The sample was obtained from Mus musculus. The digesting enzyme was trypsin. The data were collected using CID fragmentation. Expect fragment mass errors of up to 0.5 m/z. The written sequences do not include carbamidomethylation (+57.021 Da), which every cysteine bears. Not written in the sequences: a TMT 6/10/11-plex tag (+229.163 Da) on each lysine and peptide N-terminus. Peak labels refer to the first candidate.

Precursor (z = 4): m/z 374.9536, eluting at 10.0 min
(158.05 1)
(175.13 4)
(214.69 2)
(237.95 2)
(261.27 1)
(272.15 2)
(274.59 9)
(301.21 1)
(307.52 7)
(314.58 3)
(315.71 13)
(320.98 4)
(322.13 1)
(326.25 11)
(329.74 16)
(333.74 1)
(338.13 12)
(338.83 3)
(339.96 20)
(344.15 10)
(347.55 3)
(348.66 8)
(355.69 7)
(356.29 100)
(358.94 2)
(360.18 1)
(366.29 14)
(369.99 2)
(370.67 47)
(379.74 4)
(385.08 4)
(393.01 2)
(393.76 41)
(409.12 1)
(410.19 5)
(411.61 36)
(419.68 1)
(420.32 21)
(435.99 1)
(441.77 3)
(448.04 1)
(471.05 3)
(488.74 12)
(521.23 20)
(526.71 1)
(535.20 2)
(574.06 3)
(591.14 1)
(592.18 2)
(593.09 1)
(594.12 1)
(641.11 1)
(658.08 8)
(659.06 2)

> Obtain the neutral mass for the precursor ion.
Take the m/z, subtract 1.00728, multiply what remains by 4, and you get 1495.785 Da.

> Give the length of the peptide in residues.
10 residues in total.

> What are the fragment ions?
y1 at 175.13, y2 at 272.15, y6++ at 356.29, y7++ at 420.32, y8++ at 488.74, y8+++ at 326.25, b1 at 393.01, b2 at 521.23, b3 at 658.08, b3++ at 329.74, b4++ at 393.76, y3-H2O at 410.19, parent-H2O++++ at 370.67, b3 iso1 at 659.06

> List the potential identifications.
  YQHQPGERPR | 99%